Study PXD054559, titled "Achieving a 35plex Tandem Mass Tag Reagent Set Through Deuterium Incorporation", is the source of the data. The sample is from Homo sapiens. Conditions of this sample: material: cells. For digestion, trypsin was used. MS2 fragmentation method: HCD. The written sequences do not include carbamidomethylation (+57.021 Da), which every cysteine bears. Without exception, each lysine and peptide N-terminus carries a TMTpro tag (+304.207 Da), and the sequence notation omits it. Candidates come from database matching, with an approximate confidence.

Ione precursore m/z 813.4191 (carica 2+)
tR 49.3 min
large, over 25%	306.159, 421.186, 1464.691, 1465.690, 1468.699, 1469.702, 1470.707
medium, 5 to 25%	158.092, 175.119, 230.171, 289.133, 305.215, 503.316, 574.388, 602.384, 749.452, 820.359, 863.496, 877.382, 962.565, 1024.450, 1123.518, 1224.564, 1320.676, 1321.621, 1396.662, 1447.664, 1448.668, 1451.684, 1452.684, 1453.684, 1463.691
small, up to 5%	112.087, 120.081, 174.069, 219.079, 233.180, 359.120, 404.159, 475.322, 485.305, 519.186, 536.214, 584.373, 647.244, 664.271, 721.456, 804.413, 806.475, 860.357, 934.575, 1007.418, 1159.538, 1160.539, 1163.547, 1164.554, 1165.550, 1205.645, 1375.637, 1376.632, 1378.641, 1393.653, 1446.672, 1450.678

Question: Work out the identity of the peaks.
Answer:
175.119  y1+
306.159  y2+
421.186  y3+
536.214  y4+
664.271  y5+
820.359  y7+
877.382  y8+
1024.450  y9+
1123.518  y10+
1224.564  y11+
503.316  b2+
602.384  b3+
749.452  b4+
806.475  b5+
863.496  b6+
962.565  b7+
1205.645  b9+
1320.676  b10+
158.092  y1-NH3+
289.133  y2-NH3+
404.159  y3-NH3+
519.186  y4-NH3+
647.244  y5-NH3+
860.357  y8-NH3+
1007.418  y9-NH3+
485.305  b2-H2O+
584.373  b3-H2O+
475.322  a2+
574.388  a3+
721.456  a4+
804.413  parent-H2O++
359.120  int(QDD)
112.087  immonium R-NH3
120.081  immonium F
305.215  whole tag

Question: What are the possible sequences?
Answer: {"PTVFGGVQDDMR": "99%"}

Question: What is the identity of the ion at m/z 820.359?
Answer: For m/z 820.359, the assignment is y7+: the last 7 residues (GVQDDMR), charge 1+.

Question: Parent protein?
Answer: Aldehyde dehydrogenase X, mitochondrial (ALDH1B1, P30837), residues 400 to 411.

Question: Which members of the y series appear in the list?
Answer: y1, y2, y3, y4, y5, y7, y8, y9, y10 and y11.